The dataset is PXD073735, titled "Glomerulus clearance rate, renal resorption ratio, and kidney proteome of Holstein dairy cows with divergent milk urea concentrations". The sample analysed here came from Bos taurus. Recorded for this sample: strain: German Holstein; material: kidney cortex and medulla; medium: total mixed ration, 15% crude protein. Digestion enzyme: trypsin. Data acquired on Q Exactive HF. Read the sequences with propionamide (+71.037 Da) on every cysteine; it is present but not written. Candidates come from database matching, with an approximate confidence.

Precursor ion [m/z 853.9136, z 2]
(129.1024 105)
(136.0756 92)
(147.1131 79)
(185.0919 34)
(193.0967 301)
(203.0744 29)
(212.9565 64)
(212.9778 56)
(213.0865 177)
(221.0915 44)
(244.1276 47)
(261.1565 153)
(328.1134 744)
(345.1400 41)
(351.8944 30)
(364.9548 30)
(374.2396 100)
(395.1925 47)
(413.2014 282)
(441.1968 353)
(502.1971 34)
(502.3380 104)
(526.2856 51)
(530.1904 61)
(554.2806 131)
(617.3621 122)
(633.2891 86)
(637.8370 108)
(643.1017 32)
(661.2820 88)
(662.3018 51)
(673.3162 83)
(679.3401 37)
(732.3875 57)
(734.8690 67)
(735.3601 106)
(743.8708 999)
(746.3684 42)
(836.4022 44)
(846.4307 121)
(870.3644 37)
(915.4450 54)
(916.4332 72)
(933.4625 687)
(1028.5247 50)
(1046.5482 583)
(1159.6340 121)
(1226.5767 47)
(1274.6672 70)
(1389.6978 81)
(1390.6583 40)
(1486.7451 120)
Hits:
1) GYPDDIISNDDKLNK (very high)
Mods: none
Molecular formula: C73H115N19O28
Monoisotopic mass: 1705.8159 Da
Explained intensity: 85%
Bond coverage: 13 of 14
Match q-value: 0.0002
From protein: Neprilysin (MME, E1BPL8)
Position in protein: 481-495
Organism: Bos taurus
Neutral mass: 1705.813 Da
Specificity: one end was not made by the enzyme
Order taken from the database: G1-Y2
What each peak is:
| m/z | ion |
|---|---|
| 743.8708 | y13 2+ |
| 328.1134 | internal PDD |
| 933.4625 | y8 |
| 1046.5482 | y9 |
| 441.1968 | internal PDDI |
| 193.0967 | a2 |
| 213.0865 | internal PD |
| 261.1565 | y2 |
| 554.2806 | internal PDDII |
| 617.3621 | y5 |
| 1159.6340 | y10 |
| 846.4307 | y7 |
| 1486.7451 | y13 |
| 637.8370 | y11 2+ |
| 735.3601 | y13-NH3 2+ |
| 129.1024 | y1-H2O |
| 502.3380 | y4 |
| 374.2396 | y3 |
| 136.0756 | Imm-Y |
| 661.2820 | b6 |
| 633.2891 | a6 |
| 1389.6978 | y12 |
| 147.1131 | y1 |
| 916.4332 | y8-NH3 |
| 1274.6672 | y11 |
| 734.8690 | y13-H2O 2+ |
| 530.1904 | b5-H2O |
| 732.3875 | y6 |
| 915.4450 | y8-H2O |
| 1028.5247 | y9-H2O |
| 244.1276 | y2-NH3 |
| 221.0915 | b2 |
| 185.0919 | internal PD-CO |